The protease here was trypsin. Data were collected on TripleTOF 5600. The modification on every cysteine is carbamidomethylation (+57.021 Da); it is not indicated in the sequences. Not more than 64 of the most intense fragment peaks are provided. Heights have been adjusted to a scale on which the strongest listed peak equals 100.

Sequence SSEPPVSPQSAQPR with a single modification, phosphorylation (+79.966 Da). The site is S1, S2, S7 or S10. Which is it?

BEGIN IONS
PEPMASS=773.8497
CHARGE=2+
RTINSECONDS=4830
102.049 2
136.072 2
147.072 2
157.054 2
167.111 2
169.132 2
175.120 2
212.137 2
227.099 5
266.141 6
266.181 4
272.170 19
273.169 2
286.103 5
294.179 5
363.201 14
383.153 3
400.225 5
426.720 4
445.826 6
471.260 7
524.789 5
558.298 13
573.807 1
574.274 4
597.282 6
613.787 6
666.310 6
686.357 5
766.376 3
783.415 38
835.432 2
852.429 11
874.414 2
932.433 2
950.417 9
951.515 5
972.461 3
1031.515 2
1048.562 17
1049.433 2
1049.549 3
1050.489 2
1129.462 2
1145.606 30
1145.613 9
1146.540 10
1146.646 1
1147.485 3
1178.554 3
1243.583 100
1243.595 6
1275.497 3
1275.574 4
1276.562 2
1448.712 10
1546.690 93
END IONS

The modification must be on S7, not on S10, to fit y5 at 558.298, y6 at 686.357 and y7 at 783.415. Judged by y8 at 950.417, y10 at 1146.540 and y11 at 1243.583, the fit is to S7 and not to S2. y8 at 950.417, y10 at 1146.540 and y11 at 1243.583 will fit S7 but will not fit S1. The modification resides on S7; written in full, SSEPPVS(+79.97)PQSAQPR.

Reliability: very strong, 99%
Peak annotations: 175.120 y1, 272.170 y2, 286.103 b3-H2O, 294.179 internal-PPV, 383.153 b4-H2O, 400.225 y3, 426.720 y8-H3PO4^2, 471.260 y4, 524.789 y10-H3PO4^2, 558.298 y5, 597.282 b6, 613.787 y11-NH3^2, 666.310 b7-H3PO4, 686.357 y6, 766.376 y7-NH3, 783.415 y7, 852.429 y8-H3PO4, 950.417 y8, 951.515 y9-H3PO4, 1048.562 y10-H3PO4, 1129.462 b11-H2O, 1145.606 y11-H3PO4, 1146.540 y10, 1147.485 b11, 1243.583 y11, 1546.690 precursor